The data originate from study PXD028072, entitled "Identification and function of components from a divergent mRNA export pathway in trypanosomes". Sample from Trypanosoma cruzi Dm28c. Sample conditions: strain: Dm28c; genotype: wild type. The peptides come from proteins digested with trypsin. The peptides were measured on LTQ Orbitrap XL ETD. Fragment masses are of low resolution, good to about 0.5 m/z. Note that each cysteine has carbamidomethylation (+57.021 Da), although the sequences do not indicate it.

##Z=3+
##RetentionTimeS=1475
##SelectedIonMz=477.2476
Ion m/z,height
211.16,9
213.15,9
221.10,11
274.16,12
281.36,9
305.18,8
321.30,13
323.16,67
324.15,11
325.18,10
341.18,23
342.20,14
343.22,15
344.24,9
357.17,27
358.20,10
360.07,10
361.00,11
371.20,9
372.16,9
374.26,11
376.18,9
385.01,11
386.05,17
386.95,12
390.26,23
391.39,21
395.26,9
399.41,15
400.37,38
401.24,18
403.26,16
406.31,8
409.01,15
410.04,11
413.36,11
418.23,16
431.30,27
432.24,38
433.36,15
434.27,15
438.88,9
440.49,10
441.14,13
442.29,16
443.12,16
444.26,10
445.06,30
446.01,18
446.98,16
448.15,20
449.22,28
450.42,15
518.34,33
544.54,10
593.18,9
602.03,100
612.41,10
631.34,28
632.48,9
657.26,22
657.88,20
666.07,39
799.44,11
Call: VQDKQAELDEVR 99%
Mass error: +0.1 ppm | Matched intensity: 27% | Backbone bonds with an ion: 7 of 11 | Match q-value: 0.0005 | Protein: Cilia- and flagella-associated protein 45 (TCDM_03323, V5BJP2) | Protein positions: 314-325 | Protein's organism: Trypanosoma cruzi | Measured neutral mass: 1428.721 Da
Annotation: 274.16: y2 | 403.26: y3 | 518.34: y4 | 631.34: y5 | 544.54: y9^2 | 602.03: y10^2 | 666.07: y11^2 | 343.22: b3 | 799.44: b7 | 400.37: b7^2 | 632.48: y5 M+1